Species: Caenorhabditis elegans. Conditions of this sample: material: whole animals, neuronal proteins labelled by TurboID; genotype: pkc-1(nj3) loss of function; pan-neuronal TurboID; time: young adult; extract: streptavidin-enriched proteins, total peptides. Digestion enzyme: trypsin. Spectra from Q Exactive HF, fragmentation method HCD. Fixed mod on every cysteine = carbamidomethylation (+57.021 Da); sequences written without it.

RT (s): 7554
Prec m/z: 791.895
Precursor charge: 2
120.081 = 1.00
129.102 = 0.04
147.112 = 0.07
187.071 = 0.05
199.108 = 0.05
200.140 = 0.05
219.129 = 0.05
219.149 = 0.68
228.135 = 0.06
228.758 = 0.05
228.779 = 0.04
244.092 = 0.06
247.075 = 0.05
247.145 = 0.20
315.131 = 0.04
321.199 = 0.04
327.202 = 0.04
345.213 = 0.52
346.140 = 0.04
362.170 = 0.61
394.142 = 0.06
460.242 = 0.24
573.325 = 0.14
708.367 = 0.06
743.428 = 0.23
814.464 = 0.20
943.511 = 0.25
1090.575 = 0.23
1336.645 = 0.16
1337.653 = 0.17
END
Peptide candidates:
1) FVDMFEAGIIDPTK (prob. 99%)
Formula: C73H111N15O22S; Monoisotopic mass: 1581.7749 Da; Matched intensity: 91%; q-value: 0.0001; Source protein: Chaperonin homolog Hsp-60, mitochondrial (hsp-60, P50140); Residues: 502-515; Protein's organism: Caenorhabditis elegans
Fragment ions:
* 120.081 = imm. F
* 129.102 = y1-H2O
* 147.112 = y1
* 199.108 = internal-PT
* 219.149 = a2
* 247.075 = internal-DM
* 247.145 = b2
* 327.202 = y3-H2O
* 345.213 = y3
* 346.140 = internal-VDM
* 362.170 = b3
* 394.142 = internal-DMF
* 460.242 = y4
* 573.325 = y5
* 743.428 = y7
* 814.464 = y8
* 943.511 = y9
* 1090.575 = y10
* 1336.645 = y12
* 1337.653 = y12 isotope